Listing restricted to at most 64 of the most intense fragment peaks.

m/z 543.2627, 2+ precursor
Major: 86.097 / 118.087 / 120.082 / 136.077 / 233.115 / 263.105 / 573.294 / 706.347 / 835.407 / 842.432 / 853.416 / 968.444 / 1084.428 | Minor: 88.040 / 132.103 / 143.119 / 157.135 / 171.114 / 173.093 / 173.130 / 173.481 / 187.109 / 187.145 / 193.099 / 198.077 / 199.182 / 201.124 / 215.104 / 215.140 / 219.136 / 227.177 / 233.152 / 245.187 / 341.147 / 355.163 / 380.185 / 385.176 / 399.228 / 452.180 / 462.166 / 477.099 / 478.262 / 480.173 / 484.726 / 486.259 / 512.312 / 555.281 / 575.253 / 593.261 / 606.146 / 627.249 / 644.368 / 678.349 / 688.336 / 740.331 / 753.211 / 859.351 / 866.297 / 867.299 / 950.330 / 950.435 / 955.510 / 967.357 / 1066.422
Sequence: ILDGSGYFDV (99%)
Chemical formula: C50H72N10O17
Theoretical neutral mass: 1084.5077 Da
Precursor error: +2.9 ppm
Bond coverage: 6 of 9
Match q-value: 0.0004
From protein: Acireductone dioxygenase (ADI1, Q9BV57)
Position in protein: 98-107
Neutral mass: 1084.511 Da
Assigned peaks:
- 118.087: y1
- 233.115: y2
- 380.185: y3
- 859.351: y8
- 227.177: b2
- 399.228: b4
- 486.259: b5
- 706.347: b7
- 853.416: b8
- 968.444: b9
- 215.104: y2-H2O
- 688.336: b7-H2O
- 835.407: b8-H2O
- 950.435: b9-H2O
- 199.182: a2
- 678.349: a7
- 263.105: int(FD)
- 86.097: immonium L/I
- 88.040: immonium D
- 120.082: immonium F
- 136.077: immonium Y

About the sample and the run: The biological source of the sample is Homo sapiens. Recorded for this sample: run type: fraction series; strain: SK-N-MC expressing HLA-A*02:01; material: cells; health: Ewing sarcoma; treatment: untreated; extract: HLA class I peptides (bb7.2 immunoprecipitation); fraction: 6. Sample preparation did not include digestion with a protease. Mass spectrometer: Orbitrap Fusion.